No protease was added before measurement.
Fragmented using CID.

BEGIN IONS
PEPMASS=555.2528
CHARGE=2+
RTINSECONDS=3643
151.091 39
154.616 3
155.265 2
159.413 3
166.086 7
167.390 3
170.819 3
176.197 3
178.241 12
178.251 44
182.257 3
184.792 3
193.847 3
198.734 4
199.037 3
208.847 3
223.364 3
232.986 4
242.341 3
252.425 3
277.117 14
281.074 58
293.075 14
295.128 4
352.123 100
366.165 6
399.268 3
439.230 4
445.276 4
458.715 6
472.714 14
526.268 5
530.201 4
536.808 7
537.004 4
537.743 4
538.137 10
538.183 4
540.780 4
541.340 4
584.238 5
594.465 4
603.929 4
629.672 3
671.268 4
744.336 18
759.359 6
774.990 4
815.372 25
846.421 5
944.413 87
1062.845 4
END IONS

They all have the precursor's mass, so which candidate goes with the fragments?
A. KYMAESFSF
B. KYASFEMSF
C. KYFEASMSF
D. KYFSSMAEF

Pick D, KYFSSMAEF. b and y ions matched in the spectrum: 3 for A, 3 for B, 5 for C and 11 for D.

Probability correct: 99%
Fragment annotation: 166.086 y1; 277.117 y2-H2O; 295.128 y2; 366.165 y3; 439.230 b3; 472.714 b8²⁺; 526.268 b4; 584.238 y5; 671.268 y6; 744.336 b6; 815.372 b7; 944.413 b8